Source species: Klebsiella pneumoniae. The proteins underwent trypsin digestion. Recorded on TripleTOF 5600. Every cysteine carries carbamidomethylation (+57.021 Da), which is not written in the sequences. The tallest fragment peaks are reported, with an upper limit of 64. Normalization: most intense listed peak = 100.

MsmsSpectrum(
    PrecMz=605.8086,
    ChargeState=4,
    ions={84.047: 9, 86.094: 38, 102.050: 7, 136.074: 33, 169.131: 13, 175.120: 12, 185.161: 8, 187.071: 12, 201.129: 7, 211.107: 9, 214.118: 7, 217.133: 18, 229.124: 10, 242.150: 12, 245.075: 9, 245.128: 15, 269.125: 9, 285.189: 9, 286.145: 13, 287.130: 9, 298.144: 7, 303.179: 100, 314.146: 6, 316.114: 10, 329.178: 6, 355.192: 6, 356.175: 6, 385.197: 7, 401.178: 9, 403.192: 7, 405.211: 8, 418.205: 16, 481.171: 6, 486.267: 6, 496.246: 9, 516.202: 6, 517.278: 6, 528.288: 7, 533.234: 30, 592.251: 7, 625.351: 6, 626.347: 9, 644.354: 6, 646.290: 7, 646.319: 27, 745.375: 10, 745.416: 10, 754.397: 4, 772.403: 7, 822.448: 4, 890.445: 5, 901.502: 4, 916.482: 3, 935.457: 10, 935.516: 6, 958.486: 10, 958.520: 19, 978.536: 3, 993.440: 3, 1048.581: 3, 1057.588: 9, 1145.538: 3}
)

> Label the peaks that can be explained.
y1 at 175.120; y2 at 303.179; y3 at 418.205; y4 at 533.234; y5 at 646.319; y6 at 745.375; y9 at 958.486; b2 at 245.128; b4 at 486.267; b6 at 644.354; b7 at 772.403; b8 at 935.457; y3-NH3 at 401.178; y4-NH3 at 516.202; y21-NH3(2+) at 1145.538; b7-H2O at 754.397; a2 at 217.133; int. AD at 187.071; int. VGG at 214.118; int. LQ at 242.150; int. DE at 245.075; int. ADE at 316.114; int. QYI at 405.211; imm. L/I at 86.094; imm. Y at 136.074

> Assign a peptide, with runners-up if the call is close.
* LMLQSAQYIADEVGGVVLDDQR (secure)

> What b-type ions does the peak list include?
b2, b4, b6, b7 and b8.

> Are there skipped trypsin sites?
Zero missed sites.

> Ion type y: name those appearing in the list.
y1, y2, y3, y4, y5, y6 and y9.

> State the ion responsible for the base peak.
Peak m/z 303.179 -> y2: the last 2 residues (QR), charge 1+.